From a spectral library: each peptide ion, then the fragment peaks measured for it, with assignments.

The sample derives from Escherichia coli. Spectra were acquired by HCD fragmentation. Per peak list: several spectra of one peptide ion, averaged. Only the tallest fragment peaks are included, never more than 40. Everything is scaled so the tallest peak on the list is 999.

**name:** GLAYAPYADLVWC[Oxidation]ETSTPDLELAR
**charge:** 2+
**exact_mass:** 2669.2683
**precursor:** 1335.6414
MZ         Int.       label
--------------------------------
136.0759   559        imm Y
143.1179   247        a2
171.1129   577        b2
175.1190   460        y1
197.1288   222
207.1127   259
233.1286   456        internal-PY-CO
242.1501   965        b3
246.1571   111        y2
261.1235   380        internal-PY
268.1656   225
275.1761   102
292.1294   135
313.1873   180
326.1717   118        internal-PDL
350.1348   125        internal-YAD
359.2405   270        y3
360.1925   123
363.1671   112
377.2187   237
431.2310   135
447.1876   966        internal-PYAD
448.2571   145
455.2148   148        internal-PDLE
488.2837   138        y4
532.2775   276
560.2717   391        internal-PYADL
601.3672   999        y5
659.3412   164        internal-PYADLV
796.4251   119        y7-NH3
813.4461   470        y7
914.5009   175        y8
1001.5289  179        y9
1102.5739  273        y10
1231.6178  172        y11
1391.6656  260
1575.7268  351
1593.7291  377
1692.8257  168
1805.8936  147
Confidence in the match: 0.98

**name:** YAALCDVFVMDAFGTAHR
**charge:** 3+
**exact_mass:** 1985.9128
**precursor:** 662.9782
MZ         Int.       label
--------------------------------
137.0787   109
147.1125   88
157.1333   222        internal-AL-CO
159.0915   82
169.1332   79
171.1125   72
175.1184   426        y1
183.1488   85
185.1280   200        internal-AL
187.1073   93
197.1280   122
199.1805   154
201.1233   109
207.1122   999        a2
213.0869   84
215.1385   93
217.1006   70         internal-LC
217.1357   93
219.1487   220
229.1179   85
229.1542   131
235.1067   913        b2
242.1502   84
247.0742   74         internal-MD
306.1439   365        b3
312.1782   101        y2
332.1270   187        internal-LCD
362.1706   79         internal-DVF
383.2158   91         y3
389.1482   84
403.1605   148        internal-ALCD
484.2640   105        y4
502.2318   105
541.2828   505        y5
688.3501   416        y6
759.3877   574        y7
874.4143   607        y8
1005.4539  924        y9
1104.5227  446        y10
1251.5907  390        y11
Confidence in the match: 0.99